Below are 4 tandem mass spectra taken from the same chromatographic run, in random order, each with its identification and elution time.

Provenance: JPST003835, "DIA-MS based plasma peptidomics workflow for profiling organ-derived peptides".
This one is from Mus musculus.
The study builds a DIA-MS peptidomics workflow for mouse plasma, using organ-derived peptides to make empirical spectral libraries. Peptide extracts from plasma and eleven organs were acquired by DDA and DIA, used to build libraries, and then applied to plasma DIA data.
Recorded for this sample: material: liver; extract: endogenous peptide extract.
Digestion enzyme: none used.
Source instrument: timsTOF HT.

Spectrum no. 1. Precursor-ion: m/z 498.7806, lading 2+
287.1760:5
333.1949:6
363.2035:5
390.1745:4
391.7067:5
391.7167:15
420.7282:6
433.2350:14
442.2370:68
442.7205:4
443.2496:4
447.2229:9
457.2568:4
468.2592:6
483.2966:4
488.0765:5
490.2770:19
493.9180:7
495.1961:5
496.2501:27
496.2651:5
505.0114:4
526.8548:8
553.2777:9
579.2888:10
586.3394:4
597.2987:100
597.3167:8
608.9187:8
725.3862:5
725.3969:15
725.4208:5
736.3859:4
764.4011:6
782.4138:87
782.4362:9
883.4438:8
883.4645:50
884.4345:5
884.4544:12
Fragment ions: y4 (496.2501) | y5 (597.2987) | y6 (725.3969) | y6++ (363.2035) | y7 (782.4138) | y7++ (391.7067) | y8 (883.4645) | y8++ (442.2370) | y5-H2O (579.2888) | y7-H2O (764.4011) | y8-H2O++ (433.2350) | b5-H2O (483.2966)
Candidate: ITGKTFSSR, 99%
Elution time: 6.5 minutes

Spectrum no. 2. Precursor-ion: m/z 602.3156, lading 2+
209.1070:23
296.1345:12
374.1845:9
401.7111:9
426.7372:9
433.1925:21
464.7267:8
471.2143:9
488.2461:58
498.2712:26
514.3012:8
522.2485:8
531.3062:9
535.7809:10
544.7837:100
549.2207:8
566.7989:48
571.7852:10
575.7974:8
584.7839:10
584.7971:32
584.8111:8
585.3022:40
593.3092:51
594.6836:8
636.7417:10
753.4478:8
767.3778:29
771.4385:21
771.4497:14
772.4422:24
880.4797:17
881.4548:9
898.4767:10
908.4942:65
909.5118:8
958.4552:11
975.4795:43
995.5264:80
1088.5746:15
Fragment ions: y7 (771.4385) | y8 (908.4942) | y9 (995.5264) | y9++ (498.2712) | y10++ (566.7989) | b2 (209.1070) | b3 (296.1345) | b4 (433.1925) | b7++ (374.1845) | b9 (975.4795) | b9++ (488.2461) | b10 (1088.5746) | b10++ (544.7837) | b9-NH3 (958.4552) | b10-H2O++ (535.7809) | p-H2O++ (593.3092)
Candidate: AHSHSARVELP, 99%
Elution time: 10.9 minutes

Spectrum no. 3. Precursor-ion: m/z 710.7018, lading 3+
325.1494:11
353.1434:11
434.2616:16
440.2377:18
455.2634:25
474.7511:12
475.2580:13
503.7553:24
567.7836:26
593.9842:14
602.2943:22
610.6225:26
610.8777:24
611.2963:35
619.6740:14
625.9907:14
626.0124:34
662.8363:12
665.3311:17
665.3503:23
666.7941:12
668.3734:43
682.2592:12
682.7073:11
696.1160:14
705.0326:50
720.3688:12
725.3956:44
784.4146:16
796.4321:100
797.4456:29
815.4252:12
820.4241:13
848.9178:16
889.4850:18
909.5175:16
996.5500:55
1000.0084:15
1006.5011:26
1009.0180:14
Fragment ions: y4 (434.2616) | y6 (668.3734) | y7 (725.3956) | y8 (796.4321) | y9 (909.5175) | y9++ (455.2634) | y10 (996.5500) | y13++ (720.3688) | y14++ (784.4146) | y16++ (889.4850) | b4 (353.1434) | b8 (820.4241) | b9 (1006.5011) | b9++ (503.7553) | b10++ (567.7836) | b11++ (611.2963) | b19++ (1000.0084) | b11-H2O++ (602.2943) | a4 (325.1494) | p-NH3+++ (705.0326)
Candidate: [-17.0265]-QGSPPLKEWQSLAGPHSSKL, 99%
Elution time: 33.8 minutes

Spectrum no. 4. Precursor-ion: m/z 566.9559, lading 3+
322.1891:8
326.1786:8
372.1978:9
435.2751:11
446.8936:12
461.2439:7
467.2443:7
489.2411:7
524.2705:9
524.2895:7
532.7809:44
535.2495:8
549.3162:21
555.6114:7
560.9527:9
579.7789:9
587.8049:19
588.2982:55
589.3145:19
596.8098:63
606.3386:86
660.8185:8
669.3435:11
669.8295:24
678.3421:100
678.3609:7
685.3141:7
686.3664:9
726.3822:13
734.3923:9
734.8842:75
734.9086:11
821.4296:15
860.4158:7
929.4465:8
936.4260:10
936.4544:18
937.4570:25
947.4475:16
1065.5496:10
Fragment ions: y2 (322.1891) | y3 (435.2751) | y4 (549.3162) | y5 (606.3386) | y6 (734.3923) | y7 (821.4296) | y8 (936.4544) | y9++ (532.7809) | y10++ (596.8098) | y11++ (678.3421) | y12++ (734.8842) | y5-NH3 (589.3145) | y9-NH3++ (524.2705) | y10-H2O++ (587.8049) | y10-NH3++ (588.2982) | y11-NH3++ (669.8295) | b4-H2O (489.2411) | b7-H2O (860.4158) | b8-H2O (947.4475) | p-H2O+++ (560.9527) | int YQKD (535.2495)
Candidate: ETLYQKDSQGNLFR, 99%
Elution time: 19.9 minutes